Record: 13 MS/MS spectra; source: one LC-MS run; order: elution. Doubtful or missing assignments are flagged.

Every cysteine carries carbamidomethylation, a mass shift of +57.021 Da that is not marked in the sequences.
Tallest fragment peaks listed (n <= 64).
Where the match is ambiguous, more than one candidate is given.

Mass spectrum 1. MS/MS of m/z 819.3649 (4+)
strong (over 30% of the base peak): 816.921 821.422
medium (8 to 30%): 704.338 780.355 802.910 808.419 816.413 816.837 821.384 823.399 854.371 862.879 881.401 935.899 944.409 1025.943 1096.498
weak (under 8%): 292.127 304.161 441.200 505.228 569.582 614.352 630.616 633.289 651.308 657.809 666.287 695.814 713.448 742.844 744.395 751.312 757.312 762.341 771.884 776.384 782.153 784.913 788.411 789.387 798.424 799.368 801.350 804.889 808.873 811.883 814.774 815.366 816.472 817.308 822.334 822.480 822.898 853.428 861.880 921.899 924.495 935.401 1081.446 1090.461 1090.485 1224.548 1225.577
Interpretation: QAQQQQHYGSHGYPNYYQSQTEM(ox)SLER
Posterior probability: 0.90
Order not shown by the fragments: Q1-N15, M23-L25, E26-R27
Assignments: 304.161 [y2]; 441.200 [y7++]; 505.228 [y8++]; 651.308 [y5]; 666.287 [int(PNYYQ)]; 762.341 [y6-H2O]; 780.355 [y6]; 854.371 [b15-NH3++]; 862.879 [b15++]; 881.401 [y7]; 935.401 [b16-H2O++]; 935.899 [b16-NH3++]; 944.409 [b16++]; 1025.943 [b17++]; 1081.446 [b18-NH3++]; 1096.498 [y9]; 1224.548 [y10]

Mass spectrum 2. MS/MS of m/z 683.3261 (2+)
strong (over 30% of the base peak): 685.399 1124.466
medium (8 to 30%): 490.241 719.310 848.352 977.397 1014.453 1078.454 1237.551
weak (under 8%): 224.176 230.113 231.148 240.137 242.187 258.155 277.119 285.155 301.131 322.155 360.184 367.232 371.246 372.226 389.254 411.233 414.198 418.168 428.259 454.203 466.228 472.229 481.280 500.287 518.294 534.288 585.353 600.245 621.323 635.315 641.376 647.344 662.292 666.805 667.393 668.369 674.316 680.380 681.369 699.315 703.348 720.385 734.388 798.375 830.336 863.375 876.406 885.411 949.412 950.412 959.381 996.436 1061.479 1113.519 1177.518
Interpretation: KLFEEGGDWER
Posterior probability: 0.99
Order not shown by the fragments: G7-D8, W9-R11
Assignments: 224.176 [b2-H2O]; 242.187 [b2]; 277.119 [int(FE)]; 371.246 [b3-H2O]; 372.226 [b3-NH3]; 389.254 [b3]; 472.229 [y3-H2O]; 490.241 [y3]; 500.287 [b4-H2O]; 518.294 [b4]; 647.344 [b5]; 662.292 [y5]; 674.316 [p-H2O++]; 719.310 [y6]; 830.336 [y7-H2O]; 848.352 [y7]; 876.406 [b8]; 959.381 [y8-H2O]; 977.397 [y8]; 1124.466 [y9]; 1237.551 [y10]
Likely interfering peptide: NAVESYVYDM(ox)R (2+), giving 285.155 [b3]; 322.155 [y2]; 414.198 [b4]; 600.245 [y4]; 699.315 [y5]; 949.412 [y7]; 1078.454 [y8]; 1177.518 [y9]

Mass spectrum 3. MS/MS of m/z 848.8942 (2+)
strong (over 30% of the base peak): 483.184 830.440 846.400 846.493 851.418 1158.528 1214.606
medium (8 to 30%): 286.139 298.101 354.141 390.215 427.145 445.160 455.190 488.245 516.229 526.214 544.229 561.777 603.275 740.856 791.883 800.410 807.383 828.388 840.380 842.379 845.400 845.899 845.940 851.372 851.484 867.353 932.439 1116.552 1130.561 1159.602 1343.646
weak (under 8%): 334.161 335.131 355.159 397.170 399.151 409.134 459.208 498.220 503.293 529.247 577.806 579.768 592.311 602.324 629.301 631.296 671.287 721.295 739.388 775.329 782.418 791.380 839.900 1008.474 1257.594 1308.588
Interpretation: DTHEPTGEPETLWGK
Posterior probability: 0.99
Order not shown by the fragments: P5-E8, P9-T11, W13-K15
Assignments: 354.141 [b3]; 390.215 [y3]; 455.190 [a4]; 483.184 [b4]; 503.293 [y4]; 740.856 [y13++]; 791.380 [y14++]; 791.883 [y14++ 13C]; 830.440 [y7]; 840.380 [p-NH3++]; 867.353 [b8]; 1214.606 [y11]; 1343.646 [y12]

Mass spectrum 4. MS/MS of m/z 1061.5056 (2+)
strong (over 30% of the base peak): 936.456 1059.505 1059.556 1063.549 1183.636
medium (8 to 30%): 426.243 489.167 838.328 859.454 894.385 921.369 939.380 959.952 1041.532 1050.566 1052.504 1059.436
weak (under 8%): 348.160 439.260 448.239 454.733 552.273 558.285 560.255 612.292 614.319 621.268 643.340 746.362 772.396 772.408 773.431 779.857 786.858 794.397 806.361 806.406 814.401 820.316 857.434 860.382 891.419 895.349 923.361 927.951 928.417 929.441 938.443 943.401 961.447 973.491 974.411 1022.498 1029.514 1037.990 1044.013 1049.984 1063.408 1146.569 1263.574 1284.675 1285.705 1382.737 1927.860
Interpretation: SYPM(ox)EDVTPLNSPNITEAK
Posterior probability: 0.99
Order not shown by the fragments: S1-Y2, E5-V7, P9-L10, P13-I15, T16-K19
Assignments: 348.160 [b3]; 448.239 [y4]; 489.167 [int(PM(ox)ED)]; 772.408 [y7]; 814.401 [y15++]; 820.316 [b7-H2O]; 838.328 [b7]; 859.454 [y8]; 921.369 [b8-H2O]; 927.951 [y17-NH3++]; 936.456 [y17++]; 939.380 [b8]; 973.491 [y9]; 1052.504 [p-H2O++]; 1183.636 [y11]; 1263.574 [b11]; 1284.675 [y12]

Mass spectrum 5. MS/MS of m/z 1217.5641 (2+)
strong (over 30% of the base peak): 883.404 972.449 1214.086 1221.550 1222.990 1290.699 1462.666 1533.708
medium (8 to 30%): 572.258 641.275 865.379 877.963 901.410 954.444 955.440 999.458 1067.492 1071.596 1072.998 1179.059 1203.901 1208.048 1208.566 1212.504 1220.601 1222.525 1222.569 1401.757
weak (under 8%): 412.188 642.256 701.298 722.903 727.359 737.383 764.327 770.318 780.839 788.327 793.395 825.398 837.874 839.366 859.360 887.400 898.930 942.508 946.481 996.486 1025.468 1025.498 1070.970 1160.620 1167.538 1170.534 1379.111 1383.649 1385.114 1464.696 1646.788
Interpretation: EEEALESIAPEETSAECGEILK
Posterior probability: 0.60
Other candidates: none of these (prob. 0.40)
Assignments: 572.258 [b5]; 701.298 [b6]; 770.318 [b7-H2O]; 788.327 [b7]; 883.404 [b8-H2O]; 901.410 [b8]; 954.444 [b9-H2O]; 972.449 [b9]; 1208.566 [p-H2O++]; 1462.666 [y13]; 1533.708 [y14]; 1646.788 [y15]

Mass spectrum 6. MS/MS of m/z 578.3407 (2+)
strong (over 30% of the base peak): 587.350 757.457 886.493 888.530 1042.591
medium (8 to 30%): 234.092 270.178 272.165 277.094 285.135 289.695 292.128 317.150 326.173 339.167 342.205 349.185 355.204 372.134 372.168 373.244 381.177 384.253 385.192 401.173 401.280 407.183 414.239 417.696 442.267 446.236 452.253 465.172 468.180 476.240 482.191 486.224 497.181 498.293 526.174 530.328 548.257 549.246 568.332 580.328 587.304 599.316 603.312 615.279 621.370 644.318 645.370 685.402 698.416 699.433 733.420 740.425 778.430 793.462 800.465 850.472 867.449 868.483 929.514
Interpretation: LGVEGIGEILR
Posterior probability: 0.99
Order not shown by the fragments: G2-V3, G5-I6, L10-R11
Assignments: 270.178 [b3]; 342.205 [y6-NH3++]; 401.280 [y3]; 530.328 [y4]; 587.350 [y5]; 740.425 [y7-NH3]; 757.457 [y7]; 850.472 [b9-H2O]; 868.483 [b9]; 886.493 [y8]; 1042.591 [y10]

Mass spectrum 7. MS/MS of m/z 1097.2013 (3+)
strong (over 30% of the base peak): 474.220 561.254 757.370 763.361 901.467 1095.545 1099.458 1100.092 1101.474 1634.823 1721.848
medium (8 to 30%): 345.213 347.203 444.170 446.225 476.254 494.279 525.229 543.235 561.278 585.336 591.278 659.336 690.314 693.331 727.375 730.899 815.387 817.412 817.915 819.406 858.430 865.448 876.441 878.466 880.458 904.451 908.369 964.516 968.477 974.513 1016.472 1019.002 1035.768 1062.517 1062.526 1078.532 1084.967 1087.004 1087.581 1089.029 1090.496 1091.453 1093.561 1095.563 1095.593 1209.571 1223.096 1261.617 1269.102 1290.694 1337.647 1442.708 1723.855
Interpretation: SSVNSIAWAPHDIGLSLACGSSDGNISVFTAR
Posterior probability: 0.60
Other candidates: PSPPFGQSPQSFPQQQQQQQQPRPSPMAR (prob. 0.05); none of these (prob. 0.35)
The fragments do not clearly separate these candidates.
Assignments, assuming the first: 347.203 [y3]; 476.254 [y4-H2O]; 494.279 [y4]; 659.336 [b7]; 901.467 [b18-H2O++]; 964.516 [y9]; 1019.002 [b20++]; 1062.517 [b21++]; 1223.096 [y24++]; 1442.708 [y28-H2O++]
Likely interfering peptide: ASSEVSPVTFQWLATDMPTK (2+), giving 345.213 [y3]; 474.220 [b5]; 561.254 [b6]; 591.278 [y5]; 757.370 [b8]; 763.361 [y7]; 1062.526 [y9]; 1634.823 [y14]; 1721.848 [y15]

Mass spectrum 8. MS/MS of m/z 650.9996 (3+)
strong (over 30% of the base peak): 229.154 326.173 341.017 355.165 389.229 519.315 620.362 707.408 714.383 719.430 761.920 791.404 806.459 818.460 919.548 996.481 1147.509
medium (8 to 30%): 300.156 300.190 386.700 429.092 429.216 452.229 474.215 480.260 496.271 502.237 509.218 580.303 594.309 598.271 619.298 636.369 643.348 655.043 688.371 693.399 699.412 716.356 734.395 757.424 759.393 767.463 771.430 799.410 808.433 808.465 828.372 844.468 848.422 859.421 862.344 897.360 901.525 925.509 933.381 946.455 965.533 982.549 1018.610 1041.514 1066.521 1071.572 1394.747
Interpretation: DASSLSDDAAVLSVTSTLAK
Posterior probability: 0.90
Order not shown by the fragments: D1-L5, S6-A9, S16-K20
Assignments: 300.190 [int(VLS)]; 474.215 [b5]; 519.315 [y5]; 620.362 [y6]; 719.430 [y7]; 806.459 [y8]; 862.344 [b9]; 919.548 [y9]; 933.381 [b10]; 1018.610 [y10]
Likely interfering peptide: EATAFLLDVLKPNLPEHAFLQTK (4+), giving 636.369 [y5]; 707.408 [y6]; 844.468 [y7]; 1394.747 [y12]

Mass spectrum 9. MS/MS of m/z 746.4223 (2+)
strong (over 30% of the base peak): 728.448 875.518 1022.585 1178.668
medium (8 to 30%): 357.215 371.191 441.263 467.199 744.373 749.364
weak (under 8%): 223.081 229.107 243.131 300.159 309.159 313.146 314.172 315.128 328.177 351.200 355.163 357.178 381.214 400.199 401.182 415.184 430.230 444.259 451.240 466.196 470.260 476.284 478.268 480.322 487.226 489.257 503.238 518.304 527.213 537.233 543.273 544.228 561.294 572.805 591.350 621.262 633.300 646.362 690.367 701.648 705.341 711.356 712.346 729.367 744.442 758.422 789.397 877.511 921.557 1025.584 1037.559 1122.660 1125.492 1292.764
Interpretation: AEIGVFFPMIVLR
Posterior probability: 0.90
Order not shown by the fragments: A1-I3, P8-R13
Assignments: 314.172 [b3]; 371.191 [b4]; 470.260 [b5]; 728.448 [y6]; 875.518 [y7]; 1022.585 [y8]; 1178.668 [y10]

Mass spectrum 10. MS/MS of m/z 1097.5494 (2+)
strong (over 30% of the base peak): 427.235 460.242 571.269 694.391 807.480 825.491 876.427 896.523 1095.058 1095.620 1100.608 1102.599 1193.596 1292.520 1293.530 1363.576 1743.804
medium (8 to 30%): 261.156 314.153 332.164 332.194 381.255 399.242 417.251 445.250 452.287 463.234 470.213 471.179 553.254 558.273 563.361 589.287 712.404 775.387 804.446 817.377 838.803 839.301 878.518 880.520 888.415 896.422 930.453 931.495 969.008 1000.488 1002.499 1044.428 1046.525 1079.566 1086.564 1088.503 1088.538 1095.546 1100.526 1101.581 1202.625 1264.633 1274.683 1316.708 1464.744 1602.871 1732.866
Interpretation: QMLDLESLAFDQGGLLMANK
Posterior probability: 0.90
Order not shown by the fragments: Q1-E6, Q12-L16, N19-K20
Assignments: 261.156 [y2]; 332.194 [y3]; 463.234 [y4]; 470.213 [b4-H2O]; 817.377 [b7]; 930.453 [b8]; 931.495 [y9]; 1046.525 [y10]; 1088.538 [p-H2O++]; 1193.596 [y11]; 1264.633 [y12]; 1464.744 [y14]

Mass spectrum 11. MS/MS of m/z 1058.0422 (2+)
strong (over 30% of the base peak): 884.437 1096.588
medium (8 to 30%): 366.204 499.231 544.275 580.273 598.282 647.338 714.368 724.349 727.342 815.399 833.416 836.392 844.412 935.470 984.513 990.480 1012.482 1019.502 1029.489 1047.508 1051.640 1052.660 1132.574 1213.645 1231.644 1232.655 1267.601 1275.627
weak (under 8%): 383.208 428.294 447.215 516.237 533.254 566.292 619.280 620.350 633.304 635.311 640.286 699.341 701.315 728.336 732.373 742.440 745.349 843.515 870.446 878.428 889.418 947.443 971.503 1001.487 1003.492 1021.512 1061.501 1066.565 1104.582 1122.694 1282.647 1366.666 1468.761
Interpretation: LTFGDLWWLVPEDDPIAK
Posterior probability: 0.90
Order not shown by the fragments: T2-L6, P11-D14, P15-K18
Assignments: 428.294 [y4]; 516.237 [b5-H2O]; 647.338 [b6]; 815.399 [b7-H2O]; 833.416 [b7]; 884.437 [y8]; 1001.487 [y17++]; 1019.502 [b8]; 1096.588 [y10]; 1104.582 [a9]; 1132.574 [b9]; 1213.645 [b10-H2O]; 1231.644 [b10]; 1232.655 [b10 13C]; 1282.647 [y11]; 1468.761 [y12]

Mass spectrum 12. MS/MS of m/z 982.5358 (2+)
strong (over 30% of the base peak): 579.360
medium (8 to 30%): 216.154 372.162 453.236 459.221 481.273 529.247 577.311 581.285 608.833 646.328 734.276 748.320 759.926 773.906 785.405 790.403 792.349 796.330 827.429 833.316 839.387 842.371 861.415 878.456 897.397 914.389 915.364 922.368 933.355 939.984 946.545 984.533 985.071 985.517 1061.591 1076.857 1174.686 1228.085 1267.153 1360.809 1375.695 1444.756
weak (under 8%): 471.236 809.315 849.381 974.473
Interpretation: AWNVYGVLNFLQALVEK
Posterior probability: 0.90
Order not shown by the fragments: A1-N3, Y5-V7, N9-K17
Assignments: 372.162 [b3]; 471.236 [b4]; 790.403 [b7]; 1061.591 [y9]; 1174.686 [y10]

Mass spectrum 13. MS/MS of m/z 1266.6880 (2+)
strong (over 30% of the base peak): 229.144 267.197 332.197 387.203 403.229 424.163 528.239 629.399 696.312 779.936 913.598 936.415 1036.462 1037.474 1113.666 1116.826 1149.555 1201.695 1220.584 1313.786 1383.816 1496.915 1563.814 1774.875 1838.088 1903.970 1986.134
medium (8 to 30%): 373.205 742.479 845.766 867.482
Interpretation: AEEAFFNQVIALSEAGLLLLANAK
Posterior probability: 0.90
Order not shown by the fragments: A1-F6, N7-V9, L12-L17, N22-K24
Assignments: 332.197 [y3]; 403.229 [y4]; 629.399 [y6]; 742.479 [y7]; 1036.462 [b9]; 1037.474 [b9 13C]; 1149.555 [b10]; 1220.584 [b11]; 1383.816 [y14]; 1496.915 [y15]; 1838.088 [y18]; 1903.970 [b18]

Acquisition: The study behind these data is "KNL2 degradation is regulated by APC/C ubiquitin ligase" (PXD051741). Taxonomy: Arabidopsis thaliana. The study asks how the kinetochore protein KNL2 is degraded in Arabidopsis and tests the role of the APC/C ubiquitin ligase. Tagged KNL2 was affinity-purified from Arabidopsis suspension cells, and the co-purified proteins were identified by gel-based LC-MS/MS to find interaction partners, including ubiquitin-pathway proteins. Sample conditions: extract: IgG bead affinity purification, in-gel tryptic digest. Protease for the digest: trypsin. Analysis was carried out on maXis.